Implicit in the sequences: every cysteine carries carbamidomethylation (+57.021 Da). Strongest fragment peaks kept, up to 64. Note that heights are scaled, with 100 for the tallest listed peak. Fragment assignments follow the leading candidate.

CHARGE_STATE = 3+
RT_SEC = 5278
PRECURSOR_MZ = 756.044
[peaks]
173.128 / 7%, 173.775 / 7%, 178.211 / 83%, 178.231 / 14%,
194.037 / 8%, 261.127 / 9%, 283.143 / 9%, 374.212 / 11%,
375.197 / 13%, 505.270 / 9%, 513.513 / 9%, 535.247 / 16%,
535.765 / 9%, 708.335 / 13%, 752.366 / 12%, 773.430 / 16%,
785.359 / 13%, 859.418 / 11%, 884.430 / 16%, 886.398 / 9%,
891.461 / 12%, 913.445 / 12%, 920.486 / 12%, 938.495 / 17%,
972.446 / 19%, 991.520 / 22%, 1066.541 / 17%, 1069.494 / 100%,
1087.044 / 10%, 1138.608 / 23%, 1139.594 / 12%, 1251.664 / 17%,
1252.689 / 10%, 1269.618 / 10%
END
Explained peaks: 375.197 y3, 535.247 y9^2+, 785.359 b6, 884.430 b7, 972.446 y8, 1066.541 b9-H2O, 1069.494 y9, 1269.618 y11
Top candidate: K(+114.04)PVADCVISIPSFFTDAER
How sure: very likely, 90%
Also possible: -
Modified residues: a diglycine remnant of ubiquitin on K1; Monoisotopic mass: 2265.1100 Da; Intensity explained: 35%; Source protein: Heat shock 70 kDa protein 4L (HSPA4L, O95757); Taxon: Homo sapiens; Observed mass: 2265.110 Da

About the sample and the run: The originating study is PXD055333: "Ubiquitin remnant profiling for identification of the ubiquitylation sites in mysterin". The sample under study is from Homo sapiens. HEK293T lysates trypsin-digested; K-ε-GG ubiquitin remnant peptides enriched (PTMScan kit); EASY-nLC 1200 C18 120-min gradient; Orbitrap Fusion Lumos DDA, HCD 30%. Sample details: strain: HEK293T; material: cells; genotype: mysterin RING finger mutant (H4014N) overexpression; extract: K-ε-GG ubiquitin remnant peptide enrichment. The digesting enzyme was trypsin. Precursors were fragmented using HCD; instrument: Orbitrap Fusion Lumos.